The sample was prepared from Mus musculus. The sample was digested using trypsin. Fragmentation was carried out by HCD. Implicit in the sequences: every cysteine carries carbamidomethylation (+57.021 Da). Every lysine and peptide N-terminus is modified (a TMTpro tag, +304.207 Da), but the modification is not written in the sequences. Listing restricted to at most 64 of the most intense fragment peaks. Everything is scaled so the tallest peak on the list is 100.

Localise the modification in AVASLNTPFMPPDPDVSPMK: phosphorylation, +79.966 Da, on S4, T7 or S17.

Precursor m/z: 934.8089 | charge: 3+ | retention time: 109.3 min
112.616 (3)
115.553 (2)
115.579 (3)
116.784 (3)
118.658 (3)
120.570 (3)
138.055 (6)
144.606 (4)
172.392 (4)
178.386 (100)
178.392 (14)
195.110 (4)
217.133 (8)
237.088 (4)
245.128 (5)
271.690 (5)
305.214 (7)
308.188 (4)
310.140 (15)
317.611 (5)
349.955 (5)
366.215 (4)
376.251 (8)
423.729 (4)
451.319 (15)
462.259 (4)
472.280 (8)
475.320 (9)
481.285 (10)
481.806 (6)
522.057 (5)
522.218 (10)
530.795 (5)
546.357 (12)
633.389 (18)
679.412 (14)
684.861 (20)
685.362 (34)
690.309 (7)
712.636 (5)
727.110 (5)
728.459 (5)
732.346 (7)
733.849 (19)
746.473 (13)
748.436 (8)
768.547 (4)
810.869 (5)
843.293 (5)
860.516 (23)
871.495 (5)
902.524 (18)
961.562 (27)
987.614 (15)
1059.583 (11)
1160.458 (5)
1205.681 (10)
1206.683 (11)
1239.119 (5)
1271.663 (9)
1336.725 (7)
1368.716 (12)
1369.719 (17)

S17 fits y10(2+) at 733.849, b7 at 961.562 and b9 at 1205.681; the alternative, T7, fails to. The assignment to S17 agrees with y10(2+) at 733.849, b6 at 860.516 and b7 at 961.562, while the assignment to S4 does not. The modification is on S17: AVASLNTPFMPPDPDVS(+79.97)PMK.

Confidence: confident
Peaks accounted for:
mz,ion
305.214,tag ion
310.140,PPD internal
376.251,b1
451.319,y1
475.320,b2
522.218,PPDPD internal
546.357,b3
633.389,b4
679.412,y3
684.861,y10-98(2+)
728.459,b5-18
733.849,y10(2+)
746.473,b5
748.436,y4-98
860.516,b6
961.562,b7
1059.583,y7-98
1205.681,b9
1206.683,b9 M+1
1271.663,y9-98
1336.725,b10
1368.716,y10-98
1369.719,y10-98 M+1